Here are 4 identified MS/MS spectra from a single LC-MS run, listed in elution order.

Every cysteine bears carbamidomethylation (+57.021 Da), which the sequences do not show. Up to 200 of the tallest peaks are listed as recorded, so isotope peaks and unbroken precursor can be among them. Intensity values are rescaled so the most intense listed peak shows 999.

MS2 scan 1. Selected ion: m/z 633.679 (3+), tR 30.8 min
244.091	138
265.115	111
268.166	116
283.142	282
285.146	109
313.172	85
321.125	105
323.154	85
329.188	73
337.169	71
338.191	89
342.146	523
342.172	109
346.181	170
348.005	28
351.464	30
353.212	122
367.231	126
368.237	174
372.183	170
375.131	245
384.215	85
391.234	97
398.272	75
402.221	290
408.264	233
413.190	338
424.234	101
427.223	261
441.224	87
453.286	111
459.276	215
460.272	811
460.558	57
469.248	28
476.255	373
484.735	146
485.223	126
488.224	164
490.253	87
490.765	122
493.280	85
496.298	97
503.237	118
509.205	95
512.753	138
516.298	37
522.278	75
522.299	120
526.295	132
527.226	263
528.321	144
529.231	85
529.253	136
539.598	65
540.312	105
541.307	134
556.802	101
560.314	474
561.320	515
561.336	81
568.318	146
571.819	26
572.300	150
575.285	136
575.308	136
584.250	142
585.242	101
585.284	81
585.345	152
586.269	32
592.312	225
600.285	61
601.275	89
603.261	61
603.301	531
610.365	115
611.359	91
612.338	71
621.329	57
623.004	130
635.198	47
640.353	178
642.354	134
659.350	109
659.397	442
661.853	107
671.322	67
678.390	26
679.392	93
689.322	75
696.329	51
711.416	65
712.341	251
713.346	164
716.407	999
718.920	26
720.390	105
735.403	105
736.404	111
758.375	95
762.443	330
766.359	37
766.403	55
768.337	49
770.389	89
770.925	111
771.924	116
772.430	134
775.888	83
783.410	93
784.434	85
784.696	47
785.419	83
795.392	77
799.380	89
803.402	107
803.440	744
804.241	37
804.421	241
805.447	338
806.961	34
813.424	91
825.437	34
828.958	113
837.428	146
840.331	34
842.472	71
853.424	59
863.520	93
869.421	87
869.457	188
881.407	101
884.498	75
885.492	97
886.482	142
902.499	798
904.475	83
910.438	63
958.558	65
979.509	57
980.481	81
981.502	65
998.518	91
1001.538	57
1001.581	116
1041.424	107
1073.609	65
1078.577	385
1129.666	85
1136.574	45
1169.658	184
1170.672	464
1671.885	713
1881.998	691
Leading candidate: QVMADGKPAVVSGVTLNGR, firm
Peak identities: 716.407 [y7], 902.499 [y9], 803.440 [y8], 1671.885 [y17], 342.146 [b3-NH3], 560.314 [y5], 1078.577 [b11-H2O], 413.190 [b4-NH3], 402.221 [y8^2], 527.226 [b5-H2O], 712.341 [b7-H2O], 375.131 [int. MADG], 592.312 [b12^2], 459.276 [y4], 1169.658 [y12], 346.181 [y3], 713.346 [b7-H2O iso1], 585.345 [y12^2], 584.250 [b6-H2O], 244.091 [int. ADG], 642.354 [y6-NH3], 367.231 [int. PAVV], 268.166 [int. PAV], 1001.581 [y10], 770.925 [y16^2], 661.853 [b14-NH3^2], 735.403 [y15^2], 585.242 [b6-NH3], 881.407 [b9-NH3], 885.492 [y9-NH3], 490.253 [b10-H2O^2], 785.419 [y8-H2O], 980.481 [b10-NH3], 884.498 [y9-H2O], 979.509 [b10-H2O], 825.437 [b17-H2O^2]

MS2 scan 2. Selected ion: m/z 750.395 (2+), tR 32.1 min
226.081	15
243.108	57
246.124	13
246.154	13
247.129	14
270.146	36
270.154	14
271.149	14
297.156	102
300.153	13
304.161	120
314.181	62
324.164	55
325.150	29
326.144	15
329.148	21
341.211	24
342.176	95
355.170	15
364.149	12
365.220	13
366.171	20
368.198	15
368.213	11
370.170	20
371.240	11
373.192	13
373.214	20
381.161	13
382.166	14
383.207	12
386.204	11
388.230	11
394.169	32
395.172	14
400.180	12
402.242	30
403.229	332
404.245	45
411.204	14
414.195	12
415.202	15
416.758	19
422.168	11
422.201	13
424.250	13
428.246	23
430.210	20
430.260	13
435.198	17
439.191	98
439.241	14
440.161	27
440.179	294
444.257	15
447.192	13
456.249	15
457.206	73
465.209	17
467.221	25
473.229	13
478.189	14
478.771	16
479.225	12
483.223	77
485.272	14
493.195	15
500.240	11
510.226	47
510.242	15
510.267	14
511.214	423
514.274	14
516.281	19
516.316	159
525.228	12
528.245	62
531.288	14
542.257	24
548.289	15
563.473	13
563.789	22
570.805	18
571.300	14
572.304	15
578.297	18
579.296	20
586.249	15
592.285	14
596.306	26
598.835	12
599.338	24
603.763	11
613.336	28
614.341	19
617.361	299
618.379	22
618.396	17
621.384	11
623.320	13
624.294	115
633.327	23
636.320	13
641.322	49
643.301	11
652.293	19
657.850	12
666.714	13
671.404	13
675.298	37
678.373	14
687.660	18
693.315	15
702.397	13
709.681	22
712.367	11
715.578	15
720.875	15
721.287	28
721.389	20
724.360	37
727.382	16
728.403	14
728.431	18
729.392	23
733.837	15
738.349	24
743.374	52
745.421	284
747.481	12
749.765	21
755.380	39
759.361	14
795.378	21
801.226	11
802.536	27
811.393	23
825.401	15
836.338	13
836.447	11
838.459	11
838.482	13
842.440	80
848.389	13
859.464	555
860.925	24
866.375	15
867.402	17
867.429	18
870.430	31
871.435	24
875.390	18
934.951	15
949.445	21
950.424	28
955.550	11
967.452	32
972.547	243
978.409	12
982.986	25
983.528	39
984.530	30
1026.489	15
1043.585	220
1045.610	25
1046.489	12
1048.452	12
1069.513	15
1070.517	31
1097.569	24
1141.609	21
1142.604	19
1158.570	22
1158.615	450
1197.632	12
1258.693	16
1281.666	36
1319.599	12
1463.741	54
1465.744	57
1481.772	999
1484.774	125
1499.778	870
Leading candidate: QGGVDALNQTIVER, firm
Peak identities: 1499.778 [precursor], 859.464 [y7], 1158.615 [y10], 511.214 [b6-NH3], 403.229 [y3], 617.361 [y5], 440.179 [b5-NH3], 745.421 [y6], 972.547 [y8], 1043.585 [y9], 516.316 [y4], 304.161 [y2], 624.294 [b7-NH3], 439.191 [b5-H2O], 342.176 [b4], 842.440 [y7-NH3], 457.206 [b5], 314.181 [a4], 528.245 [b6], 243.108 [b3], 324.164 [b4-H2O], 641.322 [b7], 510.226 [b6-H2O], 755.380 [b8], 967.452 [b10-NH3], 325.150 [b4-NH3], 738.349 [b8-NH3], 1097.569 [b11], 329.148 [int. GGVD], 570.805 [y10-H2O^2], 226.081 [b3-NH3], 728.403 [y6-NH3], 623.320 [b7-H2O], 657.850 [y12^2], 414.195 [int. DALN], 386.204 [y3-NH3]

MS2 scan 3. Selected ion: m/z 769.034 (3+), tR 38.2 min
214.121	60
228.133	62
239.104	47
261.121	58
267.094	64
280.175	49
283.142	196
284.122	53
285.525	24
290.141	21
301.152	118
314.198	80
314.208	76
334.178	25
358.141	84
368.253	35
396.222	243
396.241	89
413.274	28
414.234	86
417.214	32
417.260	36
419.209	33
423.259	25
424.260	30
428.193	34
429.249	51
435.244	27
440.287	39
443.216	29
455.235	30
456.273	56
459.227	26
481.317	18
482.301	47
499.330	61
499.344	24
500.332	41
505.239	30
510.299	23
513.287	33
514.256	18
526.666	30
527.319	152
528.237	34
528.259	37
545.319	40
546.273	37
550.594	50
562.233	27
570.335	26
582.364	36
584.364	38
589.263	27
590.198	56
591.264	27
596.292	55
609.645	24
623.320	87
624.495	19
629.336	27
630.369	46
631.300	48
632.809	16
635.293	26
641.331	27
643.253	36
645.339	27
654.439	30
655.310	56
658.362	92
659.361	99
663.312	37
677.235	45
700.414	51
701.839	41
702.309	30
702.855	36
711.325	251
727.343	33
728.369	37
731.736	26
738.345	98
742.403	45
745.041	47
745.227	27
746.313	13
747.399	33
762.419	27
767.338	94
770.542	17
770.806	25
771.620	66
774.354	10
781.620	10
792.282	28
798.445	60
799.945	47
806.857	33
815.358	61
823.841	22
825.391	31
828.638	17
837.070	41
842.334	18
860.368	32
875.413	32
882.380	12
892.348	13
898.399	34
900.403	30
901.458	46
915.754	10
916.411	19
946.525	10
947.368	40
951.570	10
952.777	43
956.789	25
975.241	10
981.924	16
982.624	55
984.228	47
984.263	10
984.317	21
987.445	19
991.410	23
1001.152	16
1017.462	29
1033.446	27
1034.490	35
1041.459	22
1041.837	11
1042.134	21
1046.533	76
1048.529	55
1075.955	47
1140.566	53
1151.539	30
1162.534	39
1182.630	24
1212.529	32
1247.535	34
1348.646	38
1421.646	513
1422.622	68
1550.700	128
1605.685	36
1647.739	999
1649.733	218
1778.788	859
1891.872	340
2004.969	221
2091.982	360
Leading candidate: NVSLLMPEPYQSAHDGYLDR, firm
Peak identities: 1647.739 [y14], 1778.788 [y15], 1421.646 [y12], 2091.982 [y18], 1891.872 [y16], 711.325 [y12^2], 396.222 [b4-H2O], 2004.969 [y17], 283.142 [b3-H2O], 527.319 [b5], 1550.700 [y13], 301.152 [b3], 738.345 [y6], 767.338 [y13-NH3^2], 658.362 [b6], 623.320 [y5], 414.234 [b4], 314.208 [int. SLL], 499.330 [a5], 815.358 [y14-H2O^2], 214.121 [b2], 284.122 [b3-NH3], 630.369 [a6], 500.332 [a5 iso1], 875.413 [y7], 702.309 [y12-H2O^2], 413.274 [int. VSLL], 641.331 [b6-NH3], 334.178 [int. GYL], 510.299 [b5-NH3]

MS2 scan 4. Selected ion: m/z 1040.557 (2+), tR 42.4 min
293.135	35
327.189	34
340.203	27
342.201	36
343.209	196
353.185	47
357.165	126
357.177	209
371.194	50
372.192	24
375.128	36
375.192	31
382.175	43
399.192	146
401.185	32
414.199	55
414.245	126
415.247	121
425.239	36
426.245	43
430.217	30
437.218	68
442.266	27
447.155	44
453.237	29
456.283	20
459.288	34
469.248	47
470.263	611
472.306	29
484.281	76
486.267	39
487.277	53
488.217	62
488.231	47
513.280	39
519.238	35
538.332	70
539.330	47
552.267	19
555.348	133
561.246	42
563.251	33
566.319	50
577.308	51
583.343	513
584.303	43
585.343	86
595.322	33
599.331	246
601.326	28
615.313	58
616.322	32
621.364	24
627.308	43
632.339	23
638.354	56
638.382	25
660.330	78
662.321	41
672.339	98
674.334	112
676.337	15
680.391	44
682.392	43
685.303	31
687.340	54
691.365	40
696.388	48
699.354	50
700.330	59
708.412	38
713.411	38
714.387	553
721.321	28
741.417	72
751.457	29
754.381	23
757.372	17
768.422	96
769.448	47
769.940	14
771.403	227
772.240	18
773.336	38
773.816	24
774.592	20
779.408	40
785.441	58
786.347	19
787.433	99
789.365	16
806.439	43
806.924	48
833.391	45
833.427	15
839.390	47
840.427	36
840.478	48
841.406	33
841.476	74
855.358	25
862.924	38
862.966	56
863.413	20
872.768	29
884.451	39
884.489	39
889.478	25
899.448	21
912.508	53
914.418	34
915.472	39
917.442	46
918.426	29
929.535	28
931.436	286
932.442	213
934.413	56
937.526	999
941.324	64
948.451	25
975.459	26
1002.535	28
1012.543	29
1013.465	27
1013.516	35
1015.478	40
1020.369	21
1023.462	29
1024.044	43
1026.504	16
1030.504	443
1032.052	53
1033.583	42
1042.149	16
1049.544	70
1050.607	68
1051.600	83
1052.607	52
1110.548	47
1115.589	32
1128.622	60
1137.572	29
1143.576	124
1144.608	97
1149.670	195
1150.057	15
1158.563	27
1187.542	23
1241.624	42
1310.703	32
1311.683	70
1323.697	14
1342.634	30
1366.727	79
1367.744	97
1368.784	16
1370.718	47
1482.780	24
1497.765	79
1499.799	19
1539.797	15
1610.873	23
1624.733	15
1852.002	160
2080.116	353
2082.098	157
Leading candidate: VEQIIMGCVLPAGLGQAPAR, firm
Peak identities: 937.526 [y10], 470.263 [b4], 714.387 [b6], 583.343 [b5], 1030.504 [b9], 2080.116 [precursor], 931.436 [b8], 599.331 [y6], 771.403 [b7], 932.442 [b8 iso1], 357.177 [b3], 343.209 [y3], 1149.670 [y12], 1852.002 [y18], 555.348 [a5], 414.245 [y4], 1143.576 [b10], 1366.727 [y14], 1497.765 [y15], 1311.683 [b12], 1050.607 [y11], 1032.052 [precursor-NH3^2], 371.194 [int. EQI], 566.319 [b5-NH3], 840.478 [y9], 353.185 [int. EQI-H2O], 1033.583 [y11-NH3], 914.418 [b8-NH3], 1115.589 [a10], 453.237 [b4-NH3], 442.266 [a4], 1013.465 [b9-NH3], 754.381 [b7-NH3], 1610.873 [y16]

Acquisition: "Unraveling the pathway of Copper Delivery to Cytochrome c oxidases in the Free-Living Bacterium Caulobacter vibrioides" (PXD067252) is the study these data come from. Species: Caulobacter vibrioides NA1000. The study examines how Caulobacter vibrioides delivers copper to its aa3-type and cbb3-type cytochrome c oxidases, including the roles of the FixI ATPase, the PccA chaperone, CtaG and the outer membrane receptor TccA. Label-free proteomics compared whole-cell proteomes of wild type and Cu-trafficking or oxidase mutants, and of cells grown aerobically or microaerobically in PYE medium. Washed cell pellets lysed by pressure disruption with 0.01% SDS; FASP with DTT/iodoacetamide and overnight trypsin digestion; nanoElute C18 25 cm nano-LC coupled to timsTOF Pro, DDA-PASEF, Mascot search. The sample: strain: NA1000; material: whole cells. The peptides come from proteins digested with trypsin. MS/MS acquired on timsTOF Pro.